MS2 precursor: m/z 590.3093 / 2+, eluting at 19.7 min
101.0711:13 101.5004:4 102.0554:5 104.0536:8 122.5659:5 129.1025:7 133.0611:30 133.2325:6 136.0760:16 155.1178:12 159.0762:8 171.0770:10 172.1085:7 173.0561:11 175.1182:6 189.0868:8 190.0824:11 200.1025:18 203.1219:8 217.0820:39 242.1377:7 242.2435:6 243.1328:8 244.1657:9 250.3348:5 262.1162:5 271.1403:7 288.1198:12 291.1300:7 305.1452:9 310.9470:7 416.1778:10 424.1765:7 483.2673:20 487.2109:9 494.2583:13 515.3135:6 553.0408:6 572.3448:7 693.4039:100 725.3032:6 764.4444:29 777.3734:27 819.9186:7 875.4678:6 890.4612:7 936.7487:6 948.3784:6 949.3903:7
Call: TDAQAPLPGGPR
ID confidence: almost certain
Elemental formula: C50H82N16O17
Explained intensity: 53%
Backbone bonds with an ion: 6 of 11
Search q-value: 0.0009
Protein's organism: Homo sapiens
Observed mass: 1178.604 Da
Fragment matches:
101.0711 13 imm. Q
101.5004 4 ?
102.0554 5 ?
104.0536 8 ?
122.5659 5 ?
129.1025 7 ?
133.0611 30 ?
133.2325 6 ?
136.0760 16 ?
155.1178 12 ?
159.0762 8 ?
171.0770 10 ?
172.1085 7 int AQ-CO
173.0561 11 ?
175.1182 6 y1
189.0868 8 a2
190.0824 11 ?
200.1025 18 int AQ
203.1219 8 ?
217.0820 39 b2
242.1377 7 ?
242.2435 6 ?
243.1328 8 ?
244.1657 9 ?
250.3348 5 ?
262.1162 5 ?
271.1403 7 int AQA
288.1198 12 b3
291.1300 7 ?
305.1452 9 ?
310.9470 7 ?
416.1778 10 b4
424.1765 7 ?
483.2673 20 y5
487.2109 9 b5
494.2583 13 ?
515.3135 6 ?
553.0408 6 ?
572.3448 7 ?
693.4039 100 y7
725.3032 6 ?
764.4444 29 y8
777.3734 27 b8-NH3
819.9186 7 ?
875.4678 6 y9-NH3
890.4612 7 ?
936.7487 6 ?
948.3784 6 ?
949.3903 7 ?

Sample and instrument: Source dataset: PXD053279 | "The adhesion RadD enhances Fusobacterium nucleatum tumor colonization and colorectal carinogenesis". Taxonomy: Homo sapiens. Experimental condition: strain: HCT116 (prey membrane proteins); material: streptavidin pull-down eluate; genotype: wild type F. nucleatum bait; treatment: bait: biotinylated F. nucleatum membrane proteins. Proteins were cut into peptides with trypsin. For these measurements the instrument was Q Exactive HF and fragmentation was done by HCD.